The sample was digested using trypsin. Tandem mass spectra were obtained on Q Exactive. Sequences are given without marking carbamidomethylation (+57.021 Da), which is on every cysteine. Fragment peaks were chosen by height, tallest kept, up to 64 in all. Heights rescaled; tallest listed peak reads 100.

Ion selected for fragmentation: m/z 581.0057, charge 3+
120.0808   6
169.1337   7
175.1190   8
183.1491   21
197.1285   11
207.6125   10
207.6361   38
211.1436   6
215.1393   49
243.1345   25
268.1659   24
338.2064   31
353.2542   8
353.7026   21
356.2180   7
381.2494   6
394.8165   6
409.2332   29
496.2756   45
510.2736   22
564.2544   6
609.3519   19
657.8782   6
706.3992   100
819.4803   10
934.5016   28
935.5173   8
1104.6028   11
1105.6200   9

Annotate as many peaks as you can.
175.1190	y1
409.2332	y3
510.2736	y4
609.3519	y5
706.3992	y6
353.7026	y6++
819.4803	y7
934.5016	y8
1104.6028	y10
657.8782	y12++
243.1345	b2
356.2180	b3
338.2064	b3-H2O
215.1393	a2
169.1337	internal PV-CO
183.1491	internal PL-CO
197.1285	internal PV
211.1436	internal PL
268.1659	internal PLG
381.2494	internal PLGI
496.2756	internal PLGID

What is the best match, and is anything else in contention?
ELLAPLGIDLPVTPHR 99%